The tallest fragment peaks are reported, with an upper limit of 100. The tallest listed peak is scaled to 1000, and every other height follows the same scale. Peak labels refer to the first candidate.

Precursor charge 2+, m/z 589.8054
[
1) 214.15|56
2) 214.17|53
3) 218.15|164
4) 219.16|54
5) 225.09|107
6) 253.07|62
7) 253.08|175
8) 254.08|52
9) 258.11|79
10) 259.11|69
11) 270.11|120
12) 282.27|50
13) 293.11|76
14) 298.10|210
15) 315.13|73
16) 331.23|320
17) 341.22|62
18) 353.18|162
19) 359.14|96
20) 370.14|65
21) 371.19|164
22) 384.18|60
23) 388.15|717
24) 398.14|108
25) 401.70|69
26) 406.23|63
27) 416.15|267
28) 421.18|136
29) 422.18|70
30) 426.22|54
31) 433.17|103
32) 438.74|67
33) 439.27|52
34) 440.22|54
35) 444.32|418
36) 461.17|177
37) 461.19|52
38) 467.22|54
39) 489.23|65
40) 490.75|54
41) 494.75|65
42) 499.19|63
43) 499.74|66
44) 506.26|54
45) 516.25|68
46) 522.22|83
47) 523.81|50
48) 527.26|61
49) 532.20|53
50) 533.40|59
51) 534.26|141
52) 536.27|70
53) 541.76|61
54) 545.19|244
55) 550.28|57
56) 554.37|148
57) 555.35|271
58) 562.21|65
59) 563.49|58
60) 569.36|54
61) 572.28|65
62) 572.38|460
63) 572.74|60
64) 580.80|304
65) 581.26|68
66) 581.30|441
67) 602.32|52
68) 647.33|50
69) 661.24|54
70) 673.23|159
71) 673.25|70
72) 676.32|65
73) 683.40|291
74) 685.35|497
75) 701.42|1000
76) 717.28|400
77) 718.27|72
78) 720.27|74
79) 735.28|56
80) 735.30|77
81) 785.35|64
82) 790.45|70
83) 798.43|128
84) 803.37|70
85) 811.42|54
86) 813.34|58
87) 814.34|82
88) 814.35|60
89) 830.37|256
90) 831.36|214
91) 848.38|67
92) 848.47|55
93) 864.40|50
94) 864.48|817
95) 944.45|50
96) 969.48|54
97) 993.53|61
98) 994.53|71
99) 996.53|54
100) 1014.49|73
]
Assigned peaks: 214.15 is y4-NH3++; 218.15 is y2; 293.11 is int(EY); 298.10 is b2-NH3; 315.13 is b2; 331.23 is y3; 444.32 is y4; 461.17 is b3-NH3; 534.26 is int(YEQL); 555.35 is y5-NH3; 572.38 is y5; 580.80 is p-H2O++; 581.30 is p-NH3++; 683.40 is y6-H2O; 701.42 is y6; 717.28 is b5-H2O; 718.27 is b5-NH3; 735.30 is b5; 830.37 is b6-H2O; 831.36 is b6-NH3; 848.38 is b6; 864.48 is y7; 944.45 is b7-NH3; 993.53 is y8; 994.53 is y8 13C; 1014.49 is b8-H2O
What it could be: {"(+57.02)-QEYEQLIAK": "85%"}
Mods: carbamidomethylation on the N-terminus
Molecular formula: C52H83N13O18
Calculated monoisotopic mass: 1177.5979 Da
Precursor error: -1.4 ppm
Share of listed intensity explained: 49%
Bonds covered: 7 of 8
From protein: Keratin, type I cytoskeletal 9 (KRT9, P35527)
Residues: 328-336
Protein's organism: Homo sapiens
Measured neutral mass: 1177.596 Da

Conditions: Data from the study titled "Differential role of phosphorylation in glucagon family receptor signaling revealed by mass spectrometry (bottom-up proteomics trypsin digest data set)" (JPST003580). The sample comes from Homo sapiens. Experimental condition: strain: FreeStyle 293-F; material: cells; treatment: GIP (1-42); dose: 1 µM; time: 10 min. Proteins were proteolysed with trypsin.